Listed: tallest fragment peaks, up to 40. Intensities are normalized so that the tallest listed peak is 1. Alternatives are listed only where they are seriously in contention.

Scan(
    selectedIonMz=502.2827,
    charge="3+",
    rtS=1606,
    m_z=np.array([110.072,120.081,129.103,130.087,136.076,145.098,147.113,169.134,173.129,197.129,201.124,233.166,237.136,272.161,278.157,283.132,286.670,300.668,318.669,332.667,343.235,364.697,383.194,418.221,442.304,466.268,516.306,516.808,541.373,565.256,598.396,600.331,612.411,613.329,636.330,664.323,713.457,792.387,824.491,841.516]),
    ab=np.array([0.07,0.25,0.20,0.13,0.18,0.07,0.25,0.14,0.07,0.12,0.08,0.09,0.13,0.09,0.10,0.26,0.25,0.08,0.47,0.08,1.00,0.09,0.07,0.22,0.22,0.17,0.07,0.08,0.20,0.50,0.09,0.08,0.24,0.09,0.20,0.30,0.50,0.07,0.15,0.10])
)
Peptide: FRNM[+15.9949]VQTAVVPVK
Estimated confidence: very strong, 99%
Modifications: oxidation on M4
Elemental formula: C67H113N19O18S
Monoisotopic mass: 1503.8232 Da
Share of listed intensity explained: 70%
Backbone bonds with an ion: 9 of 12
Organism: Homo sapiens
Neutral mass: 1503.826 Da
Order not fixed by the main ion series: F1-N3, P11-V12
Annotation: imm. F at 120.081, y1-H2O at 129.103, y1-NH3 at 130.087, y1 at 147.113, int(VP-CO) at 169.134, int(VP) at 197.129, int(TAV) at 272.161, b4 2+ at 283.132, b5 2+ at 332.667, y3 at 343.235, b3 at 418.221, y4 at 442.304, y5 at 541.373, b4 at 565.256, b5-CH4SO at 600.331, y6 at 612.411, a5 at 636.330, b5 at 664.323, y7 at 713.457, b6 at 792.387, y8-NH3 at 824.491, y8 at 841.516

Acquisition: The sample was taken from Homo sapiens. Proteolysis was carried out with trypsin. Fragmentation type: HCD.